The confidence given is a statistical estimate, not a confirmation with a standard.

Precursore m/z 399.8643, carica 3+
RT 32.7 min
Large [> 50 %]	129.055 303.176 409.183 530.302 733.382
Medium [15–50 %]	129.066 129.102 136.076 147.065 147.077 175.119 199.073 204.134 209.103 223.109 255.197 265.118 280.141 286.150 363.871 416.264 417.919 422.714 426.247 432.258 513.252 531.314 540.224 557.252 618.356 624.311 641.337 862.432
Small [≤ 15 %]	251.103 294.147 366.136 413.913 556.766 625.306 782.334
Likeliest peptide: AHAEMQNIQR (99%)
Modifications: none | Molecular formula: C48H80N18O16S | Precursor error: -0.8 ppm | Cleavages seen: 8 of 9 | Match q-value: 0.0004 | Taxon: Streptococcus pneumoniae | Measured neutral mass: 1196.571 Da | Residues the ladder does not order: A1-H2
Peaks accounted for: y1 175.12; y2 303.18; y3 416.26; y4 530.30; b2 209.10; b3 280.14; b4 409.18; b5 540.22; b7 782.33; y2-NH3 286.15; y5-NH3 641.34

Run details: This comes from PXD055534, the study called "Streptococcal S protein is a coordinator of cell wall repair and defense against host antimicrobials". The sample material stems from Streptococcus pneumoniae D39. The digestion used trypsin. Note that the instrument was Orbitrap Exploris 480.